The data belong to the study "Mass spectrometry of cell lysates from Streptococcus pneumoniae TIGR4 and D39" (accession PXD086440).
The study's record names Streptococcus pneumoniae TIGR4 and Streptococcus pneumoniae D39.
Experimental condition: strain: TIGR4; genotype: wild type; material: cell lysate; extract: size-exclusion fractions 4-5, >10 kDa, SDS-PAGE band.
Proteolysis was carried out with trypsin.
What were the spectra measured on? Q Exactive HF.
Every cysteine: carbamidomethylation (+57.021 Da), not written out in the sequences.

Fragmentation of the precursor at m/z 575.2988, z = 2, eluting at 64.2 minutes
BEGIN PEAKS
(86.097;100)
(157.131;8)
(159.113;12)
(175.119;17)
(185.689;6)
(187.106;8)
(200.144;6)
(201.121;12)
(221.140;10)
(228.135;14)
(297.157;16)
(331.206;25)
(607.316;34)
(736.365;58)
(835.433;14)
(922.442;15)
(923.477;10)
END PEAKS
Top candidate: GGLSVEFEGVR [99%]
Modified residues: none; Chemical formula: C50H80N14O17; Bonds covered: 6 of 10; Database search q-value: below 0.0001; Organism: Streptococcus pneumoniae
Peak annotations:
imm. L/I 86.097
int. SV-CO 159.113
y1 175.119
int. SV 187.106
b3 228.135
b4-H2O 297.157
y3 331.206
y5 607.316
y6 736.365
y7 835.433